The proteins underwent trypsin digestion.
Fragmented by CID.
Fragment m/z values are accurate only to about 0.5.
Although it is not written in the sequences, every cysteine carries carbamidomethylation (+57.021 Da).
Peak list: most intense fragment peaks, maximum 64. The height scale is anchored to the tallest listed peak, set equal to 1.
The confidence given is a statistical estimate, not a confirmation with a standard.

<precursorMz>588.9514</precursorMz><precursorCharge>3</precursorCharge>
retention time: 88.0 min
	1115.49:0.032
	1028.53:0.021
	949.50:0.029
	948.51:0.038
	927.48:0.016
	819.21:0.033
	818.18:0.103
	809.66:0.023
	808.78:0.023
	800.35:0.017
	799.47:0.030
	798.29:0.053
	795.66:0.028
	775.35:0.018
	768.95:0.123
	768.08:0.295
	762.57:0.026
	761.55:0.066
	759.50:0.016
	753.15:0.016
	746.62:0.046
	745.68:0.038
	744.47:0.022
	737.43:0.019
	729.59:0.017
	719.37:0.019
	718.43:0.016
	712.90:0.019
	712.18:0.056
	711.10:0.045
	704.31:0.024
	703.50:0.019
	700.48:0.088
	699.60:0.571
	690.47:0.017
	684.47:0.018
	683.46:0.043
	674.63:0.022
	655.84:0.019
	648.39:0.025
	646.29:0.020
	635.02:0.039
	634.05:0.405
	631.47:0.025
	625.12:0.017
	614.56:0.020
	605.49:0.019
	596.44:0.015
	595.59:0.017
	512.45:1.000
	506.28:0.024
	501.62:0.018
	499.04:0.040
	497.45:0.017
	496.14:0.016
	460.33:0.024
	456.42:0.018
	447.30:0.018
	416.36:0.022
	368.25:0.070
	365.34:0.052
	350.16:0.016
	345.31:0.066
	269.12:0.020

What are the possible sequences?
TEHMFFGADRIDAVR
Conf.: 99%

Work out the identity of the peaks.
345.31,y3
365.34,y6(2+)
368.25,b3
460.33,y4
512.45,y13(3+)
634.05,y11(2+)
699.60,y12(2+)
711.10,b12(2+)
746.62,b13(2+)
768.08,y13(2+)

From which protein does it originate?
Pyruvate, phosphate dikinase (AZI85_04020, A0A150WL83, Bdellovibrio bacteriovorus), residues 590 to 604; number of other genes with the same peptide: 2.

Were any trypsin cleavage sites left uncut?
Uncut after R10; total 1.

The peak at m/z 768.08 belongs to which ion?
m/z: 768.08 | Ion: y13(2+) | Description: the last 13 residues (HMFFGADRIDAVR), charge 2+

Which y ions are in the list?
y3, y4, y6, y11, y12 and y13.